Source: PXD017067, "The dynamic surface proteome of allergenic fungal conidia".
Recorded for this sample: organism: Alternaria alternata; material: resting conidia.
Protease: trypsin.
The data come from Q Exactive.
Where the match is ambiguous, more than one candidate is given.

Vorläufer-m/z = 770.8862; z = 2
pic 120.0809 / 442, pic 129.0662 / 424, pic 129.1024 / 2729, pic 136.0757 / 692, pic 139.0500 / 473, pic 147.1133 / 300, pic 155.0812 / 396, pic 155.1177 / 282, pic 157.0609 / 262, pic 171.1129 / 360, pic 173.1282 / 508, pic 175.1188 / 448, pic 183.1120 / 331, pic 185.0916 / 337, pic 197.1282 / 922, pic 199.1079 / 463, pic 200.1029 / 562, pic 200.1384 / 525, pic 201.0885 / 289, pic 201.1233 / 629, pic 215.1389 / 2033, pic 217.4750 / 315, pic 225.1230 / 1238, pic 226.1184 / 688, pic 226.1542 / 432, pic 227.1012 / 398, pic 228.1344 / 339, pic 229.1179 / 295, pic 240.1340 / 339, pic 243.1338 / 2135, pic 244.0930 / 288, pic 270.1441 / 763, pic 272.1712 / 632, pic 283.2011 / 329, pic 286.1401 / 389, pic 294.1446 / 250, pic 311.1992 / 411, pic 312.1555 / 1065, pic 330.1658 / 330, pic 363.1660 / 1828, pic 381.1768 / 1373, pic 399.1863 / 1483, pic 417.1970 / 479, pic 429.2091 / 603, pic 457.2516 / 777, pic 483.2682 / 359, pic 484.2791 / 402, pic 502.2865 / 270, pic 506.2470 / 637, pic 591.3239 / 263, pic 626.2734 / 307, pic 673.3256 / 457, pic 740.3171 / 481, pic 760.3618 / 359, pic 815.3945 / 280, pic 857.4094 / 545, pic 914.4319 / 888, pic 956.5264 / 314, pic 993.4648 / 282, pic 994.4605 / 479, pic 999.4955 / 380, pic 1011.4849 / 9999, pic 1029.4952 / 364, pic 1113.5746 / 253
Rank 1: ELSSIPGPSSEANPR
Confidence in the match: firm
Formula: C64H105N19O25
Calculated mass: 1539.7529 Da
Matched intensity: 57%
Bond coverage: 11 of 14
Neutral mass: 1539.758 Da
Ions assigned:
pic 120.0809 / 442 (none), pic 129.0662 / 424 (none), pic 129.1024 / 2729 (none), pic 136.0757 / 692 (none), pic 139.0500 / 473 (none), pic 147.1133 / 300 (none), pic 155.0812 / 396 (int PG), pic 155.1177 / 282 (none), pic 157.0609 / 262 (none), pic 171.1129 / 360 (none), pic 173.1282 / 508 (int LS-CO), pic 175.1188 / 448 (y1), pic 183.1120 / 331 (int LS-H2O), pic 185.0916 / 337 (int PS), pic 197.1282 / 922 (none), pic 199.1079 / 463 (none), pic 200.1029 / 562 (none), pic 200.1384 / 525 (none), pic 201.0885 / 289 (int EA), pic 201.1233 / 629 (int LS), pic 215.1389 / 2033 (a2), pic 217.4750 / 315 (none), pic 225.1230 / 1238 (b2-H2O), pic 226.1184 / 688 (none), pic 226.1542 / 432 (none), pic 227.1012 / 398 (none), pic 228.1344 / 339 (none), pic 229.1179 / 295 (none), pic 240.1340 / 339 (none), pic 243.1338 / 2135 (b2), pic 244.0930 / 288 (none), pic 270.1441 / 763 (none), pic 272.1712 / 632 (y2), pic 283.2011 / 329 (none), pic 286.1401 / 389 (none), pic 294.1446 / 250 (none), pic 311.1992 / 411 (none), pic 312.1555 / 1065 (b3-H2O), pic 330.1658 / 330 (b3), pic 363.1660 / 1828 (none), pic 381.1768 / 1373 (none), pic 399.1863 / 1483 (b4-H2O), pic 417.1970 / 479 (b4), pic 429.2091 / 603 (y8^2+), pic 457.2516 / 777 (y4), pic 483.2682 / 359 (none), pic 484.2791 / 402 (none), pic 502.2865 / 270 (none), pic 506.2470 / 637 (y10^2+), pic 591.3239 / 263 (none), pic 626.2734 / 307 (none), pic 673.3256 / 457 (y6), pic 740.3171 / 481 (none), pic 760.3618 / 359 (y7), pic 815.3945 / 280 (none), pic 857.4094 / 545 (y8), pic 914.4319 / 888 (y9), pic 956.5264 / 314 (none), pic 993.4648 / 282 (y10-H2O), pic 994.4605 / 479 (y10-NH3), pic 999.4955 / 380 (none), pic 1011.4849 / 9999 (y10), pic 1029.4952 / 364 (none), pic 1113.5746 / 253 (none)